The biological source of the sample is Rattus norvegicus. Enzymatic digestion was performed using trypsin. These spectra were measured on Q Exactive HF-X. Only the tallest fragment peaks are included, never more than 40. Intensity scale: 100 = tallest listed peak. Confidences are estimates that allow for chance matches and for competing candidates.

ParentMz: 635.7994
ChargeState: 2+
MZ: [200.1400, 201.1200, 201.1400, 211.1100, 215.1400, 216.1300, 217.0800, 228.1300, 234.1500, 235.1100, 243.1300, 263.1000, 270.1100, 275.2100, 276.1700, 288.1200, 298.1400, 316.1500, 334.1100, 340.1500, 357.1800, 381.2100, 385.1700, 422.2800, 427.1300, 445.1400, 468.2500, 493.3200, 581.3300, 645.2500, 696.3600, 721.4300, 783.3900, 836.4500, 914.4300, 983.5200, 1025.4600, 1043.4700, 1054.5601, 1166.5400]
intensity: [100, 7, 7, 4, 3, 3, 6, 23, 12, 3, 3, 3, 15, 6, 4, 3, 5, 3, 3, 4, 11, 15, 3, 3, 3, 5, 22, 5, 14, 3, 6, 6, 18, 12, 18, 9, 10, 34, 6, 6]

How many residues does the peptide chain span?
Residue count: 11.

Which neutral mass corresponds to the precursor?
1269.584 Da, calculated as (m/z − 1.00728) × 2.

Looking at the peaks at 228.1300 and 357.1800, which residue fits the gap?
Gap: 129.0500 | Match: glutamate (E) | Residue mass: 129.0426

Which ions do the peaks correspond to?
a2 (200.1400) | b2-NH3 (211.1100) | y2-H2O (216.1300) | b2 (228.1300) | internal SF (235.1100) | internal SDL-H2O (298.1400) | internal SDL (316.1500) | internal MSD (334.1100) | b3-NH3 (340.1500) | b3 (357.1800) | y3 (381.2100) | y4 (468.2500) | y5 (581.3300) | y6 (696.3600) | y7 (783.3900) | y8 (914.4300) | y9-H2O (1025.4600) | y9 (1043.4700)

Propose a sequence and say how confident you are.
1) NIEMSDLSFSK - very likely